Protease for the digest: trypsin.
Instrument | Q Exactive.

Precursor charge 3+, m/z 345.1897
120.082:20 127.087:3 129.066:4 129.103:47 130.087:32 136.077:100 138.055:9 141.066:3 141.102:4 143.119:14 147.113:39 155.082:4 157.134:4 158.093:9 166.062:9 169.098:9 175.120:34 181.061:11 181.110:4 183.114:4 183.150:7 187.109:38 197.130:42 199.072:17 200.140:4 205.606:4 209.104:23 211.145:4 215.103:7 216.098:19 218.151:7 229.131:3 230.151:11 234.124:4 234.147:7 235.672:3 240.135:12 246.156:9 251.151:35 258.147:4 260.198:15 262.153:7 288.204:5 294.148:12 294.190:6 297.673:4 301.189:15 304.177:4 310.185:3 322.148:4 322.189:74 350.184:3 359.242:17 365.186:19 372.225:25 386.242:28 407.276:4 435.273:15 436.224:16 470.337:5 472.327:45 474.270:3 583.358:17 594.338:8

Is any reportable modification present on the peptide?
Yes, specifically oxidation on M8.

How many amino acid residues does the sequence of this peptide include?
The peptide is 9 residues long.

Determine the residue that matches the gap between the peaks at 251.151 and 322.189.
The gap is 71.038, which matches alanine (A), residue mass 71.037.

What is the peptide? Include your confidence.
#1 IHAIYAAM[Oxidation]K [99%]

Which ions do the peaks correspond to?
y1 at 147.113, y2 at 294.148, y3 at 365.186, y4 at 436.224, b2 at 251.151, b3 at 322.189, b4 at 435.273, y1-H2O at 129.103, y1-NH3 at 130.087, y2-CH4SO at 230.151, y3-CH4SO at 301.189, y4-CH4SO at 372.225, b3-H2O at 304.177, a3 at 294.190, a4 at 407.276, Y immonium at 136.077

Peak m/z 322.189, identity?
The signal at m/z 322.189 is annotated b3: the first 3 residues (IHA), charge 1+.

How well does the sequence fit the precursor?
By calculation the m/z is 345.1882, which means an error of +4.5 ppm.

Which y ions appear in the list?
y1, y2, y3 and y4.